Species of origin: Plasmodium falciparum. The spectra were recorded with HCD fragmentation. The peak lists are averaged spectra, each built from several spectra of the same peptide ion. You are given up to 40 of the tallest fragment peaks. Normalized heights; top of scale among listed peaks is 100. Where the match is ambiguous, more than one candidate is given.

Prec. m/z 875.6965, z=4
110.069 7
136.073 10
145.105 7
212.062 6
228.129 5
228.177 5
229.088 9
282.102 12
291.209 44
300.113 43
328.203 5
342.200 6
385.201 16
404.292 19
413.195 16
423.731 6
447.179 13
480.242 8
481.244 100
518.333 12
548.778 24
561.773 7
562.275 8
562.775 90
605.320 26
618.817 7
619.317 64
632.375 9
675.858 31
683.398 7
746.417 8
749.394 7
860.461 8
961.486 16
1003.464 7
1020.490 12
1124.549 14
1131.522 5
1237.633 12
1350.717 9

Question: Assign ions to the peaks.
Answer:
m/z 291.21: y1
m/z 404.29: y2
m/z 518.33: y3
m/z 632.38: y4
m/z 746.42: y5
m/z 860.46: y6
m/z 1020.49: y7
m/z 683.40: b3
m/z 342.20: b3²⁺
m/z 423.73: b4²⁺
m/z 961.49: b5
m/z 481.24: b5²⁺
m/z 1124.55: b6
m/z 562.78: b6²⁺
m/z 1237.63: b7
m/z 619.32: b7²⁺
m/z 1350.72: b8
m/z 675.86: b8²⁺
m/z 749.39: b9²⁺
m/z 1003.46: y7-NH3
m/z 1131.52: y8-NH3
m/z 228.13: internal IN
m/z 229.09: internal NN
m/z 282.10: internal PSD-H2O
m/z 300.11: internal PSD
m/z 413.20: internal PSDI
m/z 447.18: internal FPSD
m/z 110.07: imm H
m/z 136.07: imm Y
m/z 145.11: intact tag

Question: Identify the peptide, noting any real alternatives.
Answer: [+144.1021]-K[+144.1021]EHYDYIIFPSDIINNTQC[+57.0215]NNNNLK[+144.1021]
Match probability: 99%

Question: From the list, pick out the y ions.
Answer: y1, y2, y3, y4, y5, y6 and y7.

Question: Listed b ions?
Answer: b3, b4, b5, b6, b7, b8 and b9.

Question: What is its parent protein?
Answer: Dual specificity protein phosphatase YVH1 (YVH1, O77334), residues 133 to 157.

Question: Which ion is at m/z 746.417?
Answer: The signal at m/z 746.417 corresponds to y5, namely the last 5 residues (NNNLK), charge 1+.